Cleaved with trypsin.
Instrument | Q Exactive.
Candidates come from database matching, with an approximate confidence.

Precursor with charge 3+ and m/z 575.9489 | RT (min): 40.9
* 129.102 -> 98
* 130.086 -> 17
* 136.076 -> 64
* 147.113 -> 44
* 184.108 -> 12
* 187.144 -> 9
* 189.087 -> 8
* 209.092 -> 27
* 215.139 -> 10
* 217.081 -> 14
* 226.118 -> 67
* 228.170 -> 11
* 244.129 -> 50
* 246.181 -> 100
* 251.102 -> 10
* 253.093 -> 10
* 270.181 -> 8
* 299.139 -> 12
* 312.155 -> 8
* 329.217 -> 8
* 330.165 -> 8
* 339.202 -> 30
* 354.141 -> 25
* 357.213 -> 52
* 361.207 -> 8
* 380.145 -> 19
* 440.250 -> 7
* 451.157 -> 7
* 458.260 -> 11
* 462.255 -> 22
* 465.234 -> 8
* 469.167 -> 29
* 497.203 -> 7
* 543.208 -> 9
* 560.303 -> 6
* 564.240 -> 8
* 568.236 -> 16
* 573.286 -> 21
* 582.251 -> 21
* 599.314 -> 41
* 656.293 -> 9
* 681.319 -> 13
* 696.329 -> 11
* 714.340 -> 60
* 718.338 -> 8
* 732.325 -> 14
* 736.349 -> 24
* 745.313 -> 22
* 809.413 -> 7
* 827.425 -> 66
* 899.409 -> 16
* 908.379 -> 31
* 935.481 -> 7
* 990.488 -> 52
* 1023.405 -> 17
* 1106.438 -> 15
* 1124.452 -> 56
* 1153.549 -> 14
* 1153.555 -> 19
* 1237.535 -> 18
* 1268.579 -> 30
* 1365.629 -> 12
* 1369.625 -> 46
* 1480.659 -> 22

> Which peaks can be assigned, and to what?
y1 +K at 147.11, y2 +V at 246.18, y3 +D at 361.21, y4 +T at 462.26, y5 +H at 599.31, y6 +D at 714.34, y7 +L at 827.43, y8 +Y at 990.49, y9 +Y at 1153.56, y10 +D at 1268.58, y11 +T at 1369.63, b2 +DK at 244.13, b3 +I at 357.21, b4 +T at 458.26, b5 +D at 573.29, b6 +Y at 736.35, b7 +Y at 899.41, b11 at 1365.63, b12 +D at 1480.66, y1-H2O at 129.10, y1-NH3 at 130.09, y2-H2O at 228.17, y6-H2O at 696.33, y7-H2O at 809.41, b2-H2O at 226.12, b3-H2O at 339.20, b4-H2O at 440.25, b6-H2O at 718.34, b12-NH3 2+ at 732.33, a3 at 329.22, int IT-CO at 187.14, int TD-CO at 189.09, int IT at 215.14, int TD at 217.08, int DH at 253.09, int ITD-H2O at 312.16, int ITD at 330.17, int DHT at 354.14, int TDY at 380.15, int DHTD at 469.17, int TDYY at 543.21, Y immonium at 136.08

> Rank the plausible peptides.
DKITDYYLDHTDVK
Match probability: 0.99
Competing matches: none

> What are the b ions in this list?
b2, b3, b4, b5, b6, b7, b11 and b12.

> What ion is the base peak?
Peak m/z 246.181 -> y2: the last 2 residues (VK), charge 1+.